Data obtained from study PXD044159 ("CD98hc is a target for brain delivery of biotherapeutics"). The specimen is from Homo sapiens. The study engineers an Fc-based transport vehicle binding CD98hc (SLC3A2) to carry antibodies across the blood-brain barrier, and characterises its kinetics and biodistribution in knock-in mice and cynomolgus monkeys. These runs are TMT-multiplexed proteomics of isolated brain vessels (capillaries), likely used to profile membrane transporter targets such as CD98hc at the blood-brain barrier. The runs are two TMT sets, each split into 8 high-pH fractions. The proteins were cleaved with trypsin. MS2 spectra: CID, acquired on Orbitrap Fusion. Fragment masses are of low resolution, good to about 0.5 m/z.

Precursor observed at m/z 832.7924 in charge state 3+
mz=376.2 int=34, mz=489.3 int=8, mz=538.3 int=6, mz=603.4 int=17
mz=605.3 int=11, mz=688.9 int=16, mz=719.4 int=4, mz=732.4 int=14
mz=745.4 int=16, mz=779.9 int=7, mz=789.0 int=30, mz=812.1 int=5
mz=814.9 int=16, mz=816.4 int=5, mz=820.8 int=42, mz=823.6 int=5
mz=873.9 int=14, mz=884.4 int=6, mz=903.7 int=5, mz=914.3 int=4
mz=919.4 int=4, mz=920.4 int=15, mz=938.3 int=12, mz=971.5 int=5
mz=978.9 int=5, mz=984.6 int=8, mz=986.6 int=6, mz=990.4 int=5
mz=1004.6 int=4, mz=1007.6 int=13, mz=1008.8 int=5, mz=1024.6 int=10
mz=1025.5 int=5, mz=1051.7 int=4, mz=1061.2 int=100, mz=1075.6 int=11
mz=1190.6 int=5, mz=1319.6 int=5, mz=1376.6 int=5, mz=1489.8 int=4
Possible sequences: {"[TMT6plex]-YLVGGLSGVDEGLSSTENLK[TMT6plex]": "high"}
Modified residues: a TMT 6/10/11-plex tag on the N-terminus and a TMT 6/10/11-plex tag on K20
Theoretical neutral mass: 2495.3525 Da
Mass error: +1.2 ppm
Matched intensity: 73%
Cleavages seen: 13 of 19
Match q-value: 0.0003
Stretches of unproven order: Y1-V3, L6-S7, G8-V9, S15-T16
Annotation:
mz=376.2 int=34 [y1], mz=489.3 int=8 [y2], mz=538.3 int=6 [b9++], mz=603.4 int=17 [y3]
mz=605.3 int=11 [b3], mz=688.9 int=16 [b12++], mz=719.4 int=4 [b5], mz=732.4 int=14 [y4]
mz=745.4 int=16 [b13++], mz=779.9 int=7 [b14-H2O++], mz=789.0 int=30 [b14++], mz=812.1 int=5 [?]
mz=814.9 int=16 [?], mz=816.4 int=5 [y5-NH3], mz=820.8 int=42 [?], mz=823.6 int=5 [?]
mz=873.9 int=14 [b16-H2O++], mz=884.4 int=6 [?], mz=903.7 int=5 [?], mz=914.3 int=4 [?]
mz=919.4 int=4 [b7], mz=920.4 int=15 [y6], mz=938.3 int=12 [b17-H2O++ or y17-NH3++], mz=971.5 int=5 [?]
mz=978.9 int=5 [?], mz=984.6 int=8 [?], mz=986.6 int=6 [?], mz=990.4 int=5 [y7-NH3]
mz=1004.6 int=4 [b18++], mz=1007.6 int=13 [y7], mz=1008.8 int=5 [?], mz=1024.6 int=10 [?]
mz=1025.5 int=5 [?], mz=1051.7 int=4 [?], mz=1061.2 int=100 [b19++], mz=1075.6 int=11 [b9]
mz=1190.6 int=5 [b10], mz=1319.6 int=5 [b11], mz=1376.6 int=5 [b12], mz=1489.8 int=4 [b13]